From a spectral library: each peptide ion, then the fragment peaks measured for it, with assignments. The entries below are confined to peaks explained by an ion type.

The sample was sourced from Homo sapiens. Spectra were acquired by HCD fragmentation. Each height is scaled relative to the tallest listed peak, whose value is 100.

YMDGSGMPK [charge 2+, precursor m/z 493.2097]
822.350 (rel. 27) y8+
691.309 (rel. 53) y7+
576.282 (rel. 20) y6+
519.262 (rel. 2) y5+
432.228 (rel. 3) y4+
375.206 (rel. 3) y3+
317.110 (rel. 6) internal DGSG
295.111 (rel. 5) b2+
267.117 (rel. 59) a2+
244.166 (rel. 83) y2+
226.156 (rel. 13) y2-H2O+
147.113 (rel. 17) y1+
136.076 (rel. 100) imm. Y
130.087 (rel. 9) y1-NH3+
129.103 (rel. 35) y1-H2O+
104.054 (rel. 7) imm. M
Estimated probability: 99%

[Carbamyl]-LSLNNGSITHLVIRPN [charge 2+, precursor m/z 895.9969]
1434.777 (rel. 29) y13+
1417.753 (rel. 10) y13-NH3+
1405.773 (rel. 11) b13+
1320.736 (rel. 22) y12+
1303.708 (rel. 6) y12-NH3+
1292.691 (rel. 12) b12+
1206.691 (rel. 33) y11+
1193.622 (rel. 17) b11+
1189.667 (rel. 6) y11-NH3+
1149.668 (rel. 16) y10+
1080.541 (rel. 10) b10+
949.555 (rel. 54) y8+
932.530 (rel. 9) y8-NH3+
887.483 (rel. 100) parent-NH3++
886.995 (rel. 13) parent-H2O++
848.508 (rel. 38) y7+
831.483 (rel. 5) y7-NH3+
817.950 (rel. 51) y15++
809.438 (rel. 24) y15-NH3++
808.946 (rel. 7) y15-H2O++
781.443 (rel. 17) b14++
774.435 (rel. 17) y14++
772.922 (rel. 5) b14-NH3++
765.921 (rel. 7) y14-NH3++
717.894 (rel. 20) y13++
711.449 (rel. 30) y6+
709.379 (rel. 8) y13-NH3++
660.870 (rel. 13) y12++
642.318 (rel. 9) b6+
603.849 (rel. 8) y11++
598.366 (rel. 53) y5+
585.299 (rel. 7) b5+
581.339 (rel. 7) y5-NH3+
499.297 (rel. 32) y4+
471.255 (rel. 5) b4+
386.214 (rel. 37) y3+
369.187 (rel. 7) y3-NH3+
357.213 (rel. 11) b3+
339.202 (rel. 18) b3-H2O+
315.165 (rel. 7) internal SLN
244.128 (rel. 27) b2+
230.113 (rel. 15) y2+
226.118 (rel. 10) b2-H2O+
201.122 (rel. 5) internal SL
Estimated probability: 99%

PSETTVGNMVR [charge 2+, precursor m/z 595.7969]
1093.531 (rel. 100) y10+
1075.516 (rel. 24) y10-H2O+
1006.494 (rel. 64) y9+
877.456 (rel. 80) y8+
776.408 (rel. 81) y7+
675.358 (rel. 62) y6+
576.291 (rel. 86) y5+
498.219 (rel. 15) b5-H2O+
415.182 (rel. 8) b4+
397.171 (rel. 9) b4-H2O+
314.135 (rel. 31) b3+
296.123 (rel. 32) b3-H2O+
217.083 (rel. 3) internal SE
201.123 (rel. 6) internal TV
189.087 (rel. 5) internal SE-CO
185.092 (rel. 45) b2+
183.113 (rel. 4) internal TV-H2O
175.119 (rel. 29) y1+
173.128 (rel. 6) internal TV-CO
167.081 (rel. 24) b2-H2O+
157.097 (rel. 35) a2+
Estimated probability: 99%